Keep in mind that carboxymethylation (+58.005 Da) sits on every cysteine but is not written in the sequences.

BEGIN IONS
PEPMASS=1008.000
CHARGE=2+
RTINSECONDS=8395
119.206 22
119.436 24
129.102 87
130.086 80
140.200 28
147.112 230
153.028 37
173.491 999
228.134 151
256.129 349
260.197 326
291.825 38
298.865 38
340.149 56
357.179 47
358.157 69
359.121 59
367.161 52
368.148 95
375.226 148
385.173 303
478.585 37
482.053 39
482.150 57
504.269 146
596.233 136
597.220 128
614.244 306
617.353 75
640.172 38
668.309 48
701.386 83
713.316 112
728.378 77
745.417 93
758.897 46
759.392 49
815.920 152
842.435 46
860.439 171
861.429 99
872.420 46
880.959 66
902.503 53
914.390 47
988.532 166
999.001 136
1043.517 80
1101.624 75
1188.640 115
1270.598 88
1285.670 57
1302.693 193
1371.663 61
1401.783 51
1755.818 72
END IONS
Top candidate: (fo)-NLENDVNSLKDQLEDLK
Chance of being right: 0.80
Alternatives: none
Observed mass: 2013.985 Da
Assigned peaks:
147.112 y1
260.197 y2
375.226 y3
504.269 y4
617.353 y5
745.417 y6
860.439 y7
988.532 y8
1101.624 y9
1188.640 y10
1302.693 y11
1401.783 y12
701.386 y12²⁺
758.897 y13²⁺
815.920 y14²⁺
256.129 b2
385.173 b3
614.244 b5
713.316 b6
914.390 b8
1270.598 b11
1755.818 b15
129.102 y1-H2O
130.086 y1-NH3
728.378 y6-NH3
842.435 y7-H2O
1285.670 y11-NH3
367.161 b3-H2O
368.148 b3-NH3
596.233 b5-H2O
597.220 b5-NH3
228.134 a2
357.179 a3
999.001 parent-H2O²⁺
359.121 int END
759.392 y13²⁺ isotope

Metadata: The sample under study is from Homo sapiens. The sample: material: immortalized podocytes, streptavidin pulldown. Peptides were produced with trypsin as the protease. Mass spectrometer used: Orbitrap Fusion.